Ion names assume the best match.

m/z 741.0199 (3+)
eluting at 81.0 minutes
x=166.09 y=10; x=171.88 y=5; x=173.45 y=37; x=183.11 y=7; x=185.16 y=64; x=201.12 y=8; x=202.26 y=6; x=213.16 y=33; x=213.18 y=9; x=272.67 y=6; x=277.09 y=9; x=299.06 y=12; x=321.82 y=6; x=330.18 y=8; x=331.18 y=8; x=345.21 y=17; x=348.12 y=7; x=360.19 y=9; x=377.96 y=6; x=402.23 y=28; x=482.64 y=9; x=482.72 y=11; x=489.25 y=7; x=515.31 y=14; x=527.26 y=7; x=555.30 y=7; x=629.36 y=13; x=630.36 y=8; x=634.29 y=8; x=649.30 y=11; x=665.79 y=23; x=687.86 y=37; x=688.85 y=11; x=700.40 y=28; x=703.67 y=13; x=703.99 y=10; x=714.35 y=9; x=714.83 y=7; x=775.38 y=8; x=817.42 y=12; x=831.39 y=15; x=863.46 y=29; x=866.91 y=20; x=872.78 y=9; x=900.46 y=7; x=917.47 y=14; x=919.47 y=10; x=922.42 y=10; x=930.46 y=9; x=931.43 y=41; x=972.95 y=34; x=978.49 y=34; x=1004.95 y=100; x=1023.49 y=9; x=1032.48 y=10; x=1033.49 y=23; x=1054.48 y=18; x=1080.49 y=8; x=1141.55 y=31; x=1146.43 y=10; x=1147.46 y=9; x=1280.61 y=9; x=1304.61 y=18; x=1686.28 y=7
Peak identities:
345.21 y3
402.23 y4
515.31 y5
629.36 y6
700.40 y7
863.46 y8
978.49 y9
1141.55 y10
1304.61 y11
831.39 y14++
866.91 y15++
931.43 y16++
1004.95 y17++
1054.48 y18++
213.16 b2
360.19 b3
1080.49 b9
922.42 y16-H2O++
972.95 y17-CH4SO++
185.16 a2
277.09 int(M(+15.99)E)
Putative IDs:
  IVM(+15.99)EANDKYYDYANLGPTK (prob. 99%)
Error: -1.4 ppm | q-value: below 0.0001 | From protein: ABC transporter, substrate-binding protein, family 5 (CLOSTASPAR_00806, C0CV05) | Residues: 244-262 | Measured neutral mass: 2220.038 Da | Order taken from the database: N6-K8, P17-K19

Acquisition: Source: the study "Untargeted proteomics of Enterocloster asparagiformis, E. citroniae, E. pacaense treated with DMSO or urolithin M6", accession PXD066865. Sample details: material: cell lysate; treatment: vehicle (DMSO); time: 4 h. The peptides result from digestion with trypsin. The mass spectrometer used for acquisition was Orbitrap Fusion.